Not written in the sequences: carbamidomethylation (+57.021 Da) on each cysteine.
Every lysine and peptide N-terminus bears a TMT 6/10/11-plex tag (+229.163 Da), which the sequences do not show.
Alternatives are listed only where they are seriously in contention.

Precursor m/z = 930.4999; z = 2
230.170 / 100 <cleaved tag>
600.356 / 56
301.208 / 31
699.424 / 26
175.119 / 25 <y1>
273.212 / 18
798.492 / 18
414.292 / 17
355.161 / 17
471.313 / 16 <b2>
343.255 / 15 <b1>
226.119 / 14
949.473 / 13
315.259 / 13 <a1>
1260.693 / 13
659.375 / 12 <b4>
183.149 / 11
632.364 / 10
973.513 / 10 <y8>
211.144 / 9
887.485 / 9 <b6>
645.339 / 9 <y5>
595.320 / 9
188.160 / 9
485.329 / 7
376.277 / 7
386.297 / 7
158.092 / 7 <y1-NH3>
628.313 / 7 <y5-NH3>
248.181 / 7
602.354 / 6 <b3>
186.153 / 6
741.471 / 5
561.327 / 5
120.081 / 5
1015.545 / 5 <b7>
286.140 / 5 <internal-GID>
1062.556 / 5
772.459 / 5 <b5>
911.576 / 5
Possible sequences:
1. IQMGIDQTVPLMER 0.99
Precursor error: +0.3 ppm; Share of listed intensity explained: 42%; Bonds covered: 9 of 13; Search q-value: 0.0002; Source protein: BLOC-1-related complex subunit 5 (Borcs5, F7EXS9); Location: 159-172; Protein's organism: Rattus norvegicus; Residues whose order the peaks leave open: T8-V9, P10-E13

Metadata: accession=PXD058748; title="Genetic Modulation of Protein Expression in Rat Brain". Sample species: Rattus norvegicus. Protein digestion was performed with trypsin. The spectra come from Orbitrap Fusion, and fragmentation was by HCD.